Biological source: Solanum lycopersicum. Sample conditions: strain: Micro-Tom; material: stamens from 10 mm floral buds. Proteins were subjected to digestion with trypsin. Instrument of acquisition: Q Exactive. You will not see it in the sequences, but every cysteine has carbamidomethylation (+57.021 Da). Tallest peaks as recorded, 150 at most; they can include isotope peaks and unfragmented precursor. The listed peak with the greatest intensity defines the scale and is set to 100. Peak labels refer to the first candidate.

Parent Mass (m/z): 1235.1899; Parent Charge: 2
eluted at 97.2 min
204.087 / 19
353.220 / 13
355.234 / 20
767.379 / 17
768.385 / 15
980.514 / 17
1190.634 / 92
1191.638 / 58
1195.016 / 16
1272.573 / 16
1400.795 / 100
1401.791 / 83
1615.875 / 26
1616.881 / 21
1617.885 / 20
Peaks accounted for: 767.379 is y6; 980.514 is y9; 1190.634 is y11; 1400.795 is y13; 1615.875 is y15; 355.234 is b4; 353.220 is int. PIAA; 768.385 is y6 13C; 1191.638 is y11 13C; 1401.791 is y13 13C; 1616.881 is y15 13C; 1617.885 is y15 13C2
Suggested sequence: LALGLAESVSQPIPIAAATNELYK (prob. 0.90)
Modifications: none | Calculated mass: 2468.3526 Da | Precursor error: +5.1 ppm | Explained intensity: 91% | Backbone bonds with an ion: 6 of 23 | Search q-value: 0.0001 | Precursor neutral mass: 2468.365 Da